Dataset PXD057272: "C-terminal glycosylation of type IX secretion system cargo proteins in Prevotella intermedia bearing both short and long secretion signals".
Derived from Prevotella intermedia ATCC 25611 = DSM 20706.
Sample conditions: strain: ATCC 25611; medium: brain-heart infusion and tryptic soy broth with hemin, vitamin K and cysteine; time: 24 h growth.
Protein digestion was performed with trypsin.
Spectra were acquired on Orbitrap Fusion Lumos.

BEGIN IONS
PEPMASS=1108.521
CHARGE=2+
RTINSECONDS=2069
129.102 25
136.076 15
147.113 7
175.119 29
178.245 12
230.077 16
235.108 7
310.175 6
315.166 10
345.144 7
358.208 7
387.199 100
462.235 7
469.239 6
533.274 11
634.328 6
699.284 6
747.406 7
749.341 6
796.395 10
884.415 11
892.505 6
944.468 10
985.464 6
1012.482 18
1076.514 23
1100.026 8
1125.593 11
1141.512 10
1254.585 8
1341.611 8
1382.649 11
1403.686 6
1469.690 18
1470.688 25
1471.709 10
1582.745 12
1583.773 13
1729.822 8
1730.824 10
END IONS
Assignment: KADFATDDYLKEM[Oxidation]GIDPDR (high, 90%)
Modifications: oxidation on M13; Chemical formula: C95H146N24O35S; Monoisotopic mass: 2215.0103 Da; Explained intensity: 44%; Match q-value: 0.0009; Measured neutral mass: 2215.027 Da; Order not shown by the fragments: K1-D3, D8-L10, K11-D16, P17-D18
Annotated peaks: 136.076: imm(Y) | 175.119: y1 | 315.166: b3 | 387.199: y3 | 462.235: b4 | 533.274: b5 | 634.328: b6 | 749.341: b7 | 884.415: y8-CH4SO | 1076.514: y9 | 1125.593: y10-CH4SO | 1403.686: y12-CH4SO
Another precursor seems to contribute: TKQEFLSQIESEYTNRDK/2 at m/z 1108.54, with 147.113: y1 | 358.208: b3 | 747.406: b6 | 796.395: y6 | 1141.512: y9 | 1382.649: y11 | 1469.690: y12